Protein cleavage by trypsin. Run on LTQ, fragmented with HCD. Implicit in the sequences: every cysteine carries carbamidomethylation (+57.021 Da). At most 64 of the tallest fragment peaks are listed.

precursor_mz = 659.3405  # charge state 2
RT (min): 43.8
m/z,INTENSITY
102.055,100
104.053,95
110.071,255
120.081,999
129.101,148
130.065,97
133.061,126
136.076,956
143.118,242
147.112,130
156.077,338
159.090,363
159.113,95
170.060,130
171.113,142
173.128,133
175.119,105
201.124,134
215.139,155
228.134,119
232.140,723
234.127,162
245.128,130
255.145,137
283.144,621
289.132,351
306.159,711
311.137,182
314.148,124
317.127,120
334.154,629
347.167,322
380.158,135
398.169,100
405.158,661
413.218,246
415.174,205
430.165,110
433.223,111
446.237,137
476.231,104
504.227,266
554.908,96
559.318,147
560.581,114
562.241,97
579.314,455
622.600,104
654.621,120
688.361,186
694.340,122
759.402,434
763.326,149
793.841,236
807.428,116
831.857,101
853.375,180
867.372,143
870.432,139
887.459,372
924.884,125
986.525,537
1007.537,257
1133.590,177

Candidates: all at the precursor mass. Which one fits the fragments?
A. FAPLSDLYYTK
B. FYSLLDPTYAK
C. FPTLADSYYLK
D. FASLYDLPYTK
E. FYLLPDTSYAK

B: FYSLLDPTYAK.

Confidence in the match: 99%
Annotation: 120.081 -> imm(F), 129.101 -> y1-18, 136.076 -> imm(Y), 147.112 -> y1, 201.124 -> y2-17, 283.144 -> a2, 311.137 -> b2, 380.158 -> b3-18, 398.169 -> b3, 579.314 -> y5, 694.340 -> y6, 807.428 -> y7, 1007.537 -> y9